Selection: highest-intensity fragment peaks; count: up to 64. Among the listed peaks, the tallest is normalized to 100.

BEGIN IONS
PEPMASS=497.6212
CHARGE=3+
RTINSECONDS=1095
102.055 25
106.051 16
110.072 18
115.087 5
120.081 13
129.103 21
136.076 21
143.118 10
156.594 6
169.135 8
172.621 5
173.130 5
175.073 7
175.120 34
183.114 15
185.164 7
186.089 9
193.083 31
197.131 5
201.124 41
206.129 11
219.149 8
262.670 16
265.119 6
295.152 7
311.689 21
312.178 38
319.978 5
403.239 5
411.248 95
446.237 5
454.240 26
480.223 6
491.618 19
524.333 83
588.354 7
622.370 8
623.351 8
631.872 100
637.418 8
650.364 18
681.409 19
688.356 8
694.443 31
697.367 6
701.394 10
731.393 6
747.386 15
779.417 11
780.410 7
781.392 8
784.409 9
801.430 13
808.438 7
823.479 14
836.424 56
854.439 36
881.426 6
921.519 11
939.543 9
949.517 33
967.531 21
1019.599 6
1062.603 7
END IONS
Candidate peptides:
* EVSRPVEGIIVHR, probability 99%
Modifications: none; Molecular formula: C65H111N21O19; Calculated monoisotopic mass: 1489.8365 Da; Precursor error: +3.5 ppm; Intensity explained: 71%; Bond coverage: 11 of 12; From protein: Alanine--tRNA ligase (alaS, A0A1M6ID53); Residues: 522-534; Neutral mass: 1489.842 Da; Termini: one end was not made by the enzyme; Order not shown by the fragments: P5-V6
Assigned peaks: 175.12: y1; 312.18: y2; 156.59: y2 2+; 411.25: y3; 206.13: y3 2+; 524.33: y4; 262.67: y4 2+; 637.42: y5; 694.44: y6; 823.48: y7; 1019.60: y9; 588.35: y10 2+; 631.87: y11 2+; 681.41: y12 2+; 854.44: b8; 967.53: b9; 295.15: y2-NH3; 403.24: y7-H2O 2+; 623.35: y11-NH3 2+; 454.24: b4-H2O; 650.36: b6-H2O; 779.42: b7-H2O; 836.42: b8-H2O; 949.52: b9-H2O; 1062.60: b10-H2O; 102.06: a1; 201.12: a2; 491.62: p-H2O 3+; 169.14: int. PV-CO; 197.13: int. PV; 110.07: H immonium

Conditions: The sample material stems from Desulfofundulus sp. TPOSR. The sample: strain: TPOSR (DSM 110707); genome: GCF_011393055.1; material: cells; treatment: lactate (20 mM) as electron donor; time: mid-exponential phase. Cleaved with trypsin. Mass spectrometer Orbitrap Exploris 480, fragmentation HCD.